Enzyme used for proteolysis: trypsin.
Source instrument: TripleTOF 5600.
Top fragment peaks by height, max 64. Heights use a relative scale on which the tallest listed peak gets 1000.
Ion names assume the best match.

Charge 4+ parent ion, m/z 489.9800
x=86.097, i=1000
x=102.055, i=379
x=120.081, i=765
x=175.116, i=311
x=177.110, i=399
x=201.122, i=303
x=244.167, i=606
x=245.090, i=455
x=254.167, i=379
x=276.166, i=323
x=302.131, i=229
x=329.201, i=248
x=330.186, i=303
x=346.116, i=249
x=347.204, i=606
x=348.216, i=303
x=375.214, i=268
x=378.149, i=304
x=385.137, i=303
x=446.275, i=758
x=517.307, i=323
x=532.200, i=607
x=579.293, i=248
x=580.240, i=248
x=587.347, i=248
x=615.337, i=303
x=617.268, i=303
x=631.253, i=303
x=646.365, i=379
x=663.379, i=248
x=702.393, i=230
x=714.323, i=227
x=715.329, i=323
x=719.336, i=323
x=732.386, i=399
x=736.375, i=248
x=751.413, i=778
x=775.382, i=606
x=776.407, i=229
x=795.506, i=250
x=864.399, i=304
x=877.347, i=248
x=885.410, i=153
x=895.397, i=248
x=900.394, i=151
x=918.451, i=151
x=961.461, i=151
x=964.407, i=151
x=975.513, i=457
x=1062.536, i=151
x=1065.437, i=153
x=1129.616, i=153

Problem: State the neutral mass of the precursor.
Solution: Using (m/z − 1.00728) × 4, the mass is 1955.891 Da.

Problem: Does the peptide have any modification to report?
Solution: Yes, specifically carbamidomethylation on C3.

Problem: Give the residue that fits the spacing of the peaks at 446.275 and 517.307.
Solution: It works out to 71.032, which fits alanine (A) (residue mass 71.037).

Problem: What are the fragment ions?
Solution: 175.12 y1, 276.17 y2, 347.20 y3, 446.28 y4, 517.31 y5, 646.37 y6, 775.38 y7, 975.51 y9, 1062.54 y10, 532.20 b4, 631.25 b5, 964.41 b8-H2O, 1065.44 b9-H2O, 102.06 Imm-E, 120.08 Imm-F

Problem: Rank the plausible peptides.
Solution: SHC[+57.0215]FVTYSTVEEAVATR (prob. 0.99)

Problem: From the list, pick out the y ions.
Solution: y1, y2, y3, y4, y5, y6, y7, y9 and y10.

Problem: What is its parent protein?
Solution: Apoptotic chromatin condensation inducer in the nucleus (ACIN1, Q9UKV3), residues 1050 to 1066.

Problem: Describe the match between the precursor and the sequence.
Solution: The error is -7.1 ppm relative to the theoretical m/z of 489.9835.